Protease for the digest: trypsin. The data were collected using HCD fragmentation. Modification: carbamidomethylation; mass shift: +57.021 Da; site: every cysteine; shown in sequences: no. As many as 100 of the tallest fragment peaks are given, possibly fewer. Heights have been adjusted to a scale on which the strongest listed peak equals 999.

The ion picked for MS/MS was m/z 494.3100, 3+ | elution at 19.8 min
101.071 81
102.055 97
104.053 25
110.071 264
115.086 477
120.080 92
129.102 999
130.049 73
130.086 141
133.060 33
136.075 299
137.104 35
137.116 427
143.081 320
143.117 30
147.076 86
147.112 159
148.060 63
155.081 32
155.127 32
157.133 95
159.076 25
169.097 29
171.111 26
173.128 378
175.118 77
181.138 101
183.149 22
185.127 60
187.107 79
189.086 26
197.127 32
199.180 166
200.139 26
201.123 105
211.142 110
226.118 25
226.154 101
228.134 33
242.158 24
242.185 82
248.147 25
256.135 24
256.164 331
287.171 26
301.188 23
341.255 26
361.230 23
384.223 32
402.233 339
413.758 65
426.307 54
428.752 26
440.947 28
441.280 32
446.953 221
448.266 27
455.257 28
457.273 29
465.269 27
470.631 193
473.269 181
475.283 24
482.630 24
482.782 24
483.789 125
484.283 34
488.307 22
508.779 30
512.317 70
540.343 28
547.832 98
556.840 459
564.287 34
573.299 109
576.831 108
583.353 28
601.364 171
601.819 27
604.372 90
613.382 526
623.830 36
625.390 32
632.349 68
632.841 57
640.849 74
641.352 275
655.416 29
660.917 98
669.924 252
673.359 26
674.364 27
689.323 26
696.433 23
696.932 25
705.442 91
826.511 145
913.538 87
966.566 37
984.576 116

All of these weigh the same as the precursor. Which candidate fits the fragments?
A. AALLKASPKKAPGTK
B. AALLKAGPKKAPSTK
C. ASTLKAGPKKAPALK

Option A: AALLKASPKKAPGTK. How many b and y ions does each candidate match? 18 for A, 10 for B and 3 for C.

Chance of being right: 99%
Peak annotations: 147.112 (y1), 402.233 (y4), 473.269 (y5), 601.364 (y6), 301.188 (y6++), 826.511 (y8), 413.758 (y8++), 913.538 (y9), 457.273 (y9++), 984.576 (y10), 556.840 (y11++), 613.382 (y12++), 669.924 (y13++), 446.953 (y13+++), 705.442 (y14++), 470.631 (y14+++), 143.081 (b2), 256.164 (b3), 655.416 (b7), 540.343 (b11++), 129.102 (y1-H2O), 130.086 (y1-NH3), 287.171 (y3-H2O), 384.223 (y4-H2O), 455.257 (y5-H2O), 228.134 (y5-H2O++), 583.353 (y6-H2O), 448.266 (y9-H2O++), 966.566 (y10-H2O), 483.789 (y10-H2O++), 484.283 (y10-NH3++), 547.832 (y11-H2O++), 604.372 (y12-H2O++), 660.917 (y13-H2O++), 696.433 (y14-H2O++), 696.932 (y14-NH3++), 115.086 (a2), 488.307 (precursor-H2O+++), 155.081 (int. PG), 157.133 (int. AL-CO), 159.076 (int. AS), 169.097 (int. AP), 185.127 (int. AL), 200.139 (int. KA), 226.118 (int. APG), 226.154 (int. PK), 242.185 (int. LK), 426.307 (int. ALLK), 441.280 (int. SPKK)